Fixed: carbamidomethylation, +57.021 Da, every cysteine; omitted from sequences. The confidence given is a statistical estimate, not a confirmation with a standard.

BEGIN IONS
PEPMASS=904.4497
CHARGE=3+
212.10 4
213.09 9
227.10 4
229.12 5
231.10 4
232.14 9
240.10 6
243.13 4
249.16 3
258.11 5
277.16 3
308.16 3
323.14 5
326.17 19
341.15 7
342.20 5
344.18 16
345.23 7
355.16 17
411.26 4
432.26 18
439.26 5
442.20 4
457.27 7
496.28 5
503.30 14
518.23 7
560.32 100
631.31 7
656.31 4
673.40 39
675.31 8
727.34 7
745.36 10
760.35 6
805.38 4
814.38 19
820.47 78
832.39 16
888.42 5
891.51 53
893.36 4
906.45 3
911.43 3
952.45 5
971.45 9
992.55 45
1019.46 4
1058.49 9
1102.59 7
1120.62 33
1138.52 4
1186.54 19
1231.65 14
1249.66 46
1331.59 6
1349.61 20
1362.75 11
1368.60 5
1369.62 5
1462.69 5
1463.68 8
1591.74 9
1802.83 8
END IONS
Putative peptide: ETLLGCASPEQYIEQTAFLGASIGR
Est. probability: 99%
Mods: only the fixed ones
Elemental formula: C118H187N31O40S
Explained intensity: 89%
Bond coverage: 19 of 24
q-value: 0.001
Observed mass: 2710.327 Da
Peak identities:
mz,ion
213.09,b2-H2O
227.10,internal-PE
231.10,b2
232.14,y2
240.10,internal-EQ-H2O
243.13,internal-IE
249.16,internal-YI-CO
258.11,internal-EQ
277.16,internal-YI
326.17,b3-H2O
344.18,b3
345.23,y3
355.16,internal-PEQ
432.26,y4
439.26,b4-H2O
442.20,internal-SPEQ
457.27,b4
496.28,b5-H2O
503.30,y5
518.23,internal-PEQY
560.32,y6
631.31,internal-PEQYI
656.31,b6-H2O
673.40,y7
727.34,b7-H2O
745.36,b7
760.35,internal-PEQYIE
814.38,b8-H2O
820.47,y8
832.39,b8
891.51,y9
911.43,b9-H2O
992.55,y10
1058.49,b10
1102.59,y11-H2O
1120.62,y11
1186.54,b11
1231.65,y12-H2O
1249.66,y12
1331.59,b12-H2O
1349.61,b12
1362.75,y13
1462.69,b13
1463.68,b13 M+1
1591.74,b14
1802.83,b16-H2O

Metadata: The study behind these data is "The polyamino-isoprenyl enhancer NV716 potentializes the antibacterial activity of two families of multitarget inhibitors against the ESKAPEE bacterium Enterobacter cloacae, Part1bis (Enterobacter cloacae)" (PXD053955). The sample comes from Enterobacter cloacae. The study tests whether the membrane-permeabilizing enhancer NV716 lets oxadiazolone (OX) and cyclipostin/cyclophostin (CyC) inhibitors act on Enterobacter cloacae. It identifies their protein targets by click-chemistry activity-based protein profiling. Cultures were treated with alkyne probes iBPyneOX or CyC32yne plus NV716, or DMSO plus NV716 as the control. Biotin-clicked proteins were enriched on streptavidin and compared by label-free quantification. Peptides were produced with trypsin as the protease. Measured on Q Exactive Plus. Fragments with a clear isotope pattern were recalculated as singly charged ions.